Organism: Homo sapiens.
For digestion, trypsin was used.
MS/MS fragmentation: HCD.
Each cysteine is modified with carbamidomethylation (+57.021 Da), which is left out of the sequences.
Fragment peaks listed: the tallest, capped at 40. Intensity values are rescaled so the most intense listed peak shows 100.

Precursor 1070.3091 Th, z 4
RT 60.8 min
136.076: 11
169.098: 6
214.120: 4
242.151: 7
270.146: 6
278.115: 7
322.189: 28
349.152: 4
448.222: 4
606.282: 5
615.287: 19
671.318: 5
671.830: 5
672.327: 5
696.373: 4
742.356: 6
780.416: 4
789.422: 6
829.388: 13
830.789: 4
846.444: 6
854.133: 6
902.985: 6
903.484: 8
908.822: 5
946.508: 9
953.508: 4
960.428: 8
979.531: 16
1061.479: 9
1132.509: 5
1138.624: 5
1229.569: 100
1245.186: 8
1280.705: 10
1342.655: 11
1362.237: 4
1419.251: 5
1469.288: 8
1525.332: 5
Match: LQSNPHLKEGSVTSVNLTKLEGGVAYNVIPATMSASFDFR
Certainty: 0.99
Mods: none
Elemental formula: C189H301N51O60S
Monoisotopic mass: 4277.1791 Da
Share of listed intensity explained: 96%
Backbone bonds with an ion: 20 of 39
Protein match: Aminoacylase-1 (ACY1, Q03154)
Residues: 237-276
Order not fixed by the main ion series: L1-Q2, S3-T13, S14-V15, K19-E21, G22-V24, S36-D38, F39-R40
Fragment matches: 136.076 Imm-Y | 169.098 internal-PA | 214.120 internal-VN | 242.151 b2 | 270.146 internal-PAT | 278.115 internal-YN | 322.189 y2 | 349.152 internal-AYN | 448.222 internal-VAYN | 606.282 y11-H2O++ | 615.287 y11++ | 671.318 y5 | 671.830 y12++ | 672.327 y12++ M+1 | 696.373 b13++ | 742.356 y6 | 780.416 b15-H2O++ | 789.422 b15++ | 829.388 y7 | 846.444 b16++ | 854.133 b25+++ | 902.985 b17++ | 903.484 b17++ M+1 | 946.508 b27+++ | 953.508 b18++ | 960.428 y8 | 979.531 b28+++ | 1061.479 y9 | 1132.509 y10 | 1138.624 b21++ | 1229.569 y11 | 1245.186 b24++ | 1280.705 b25++ | 1342.655 y12 | 1362.237 b26++ | 1419.251 b27++ | 1525.332 b29++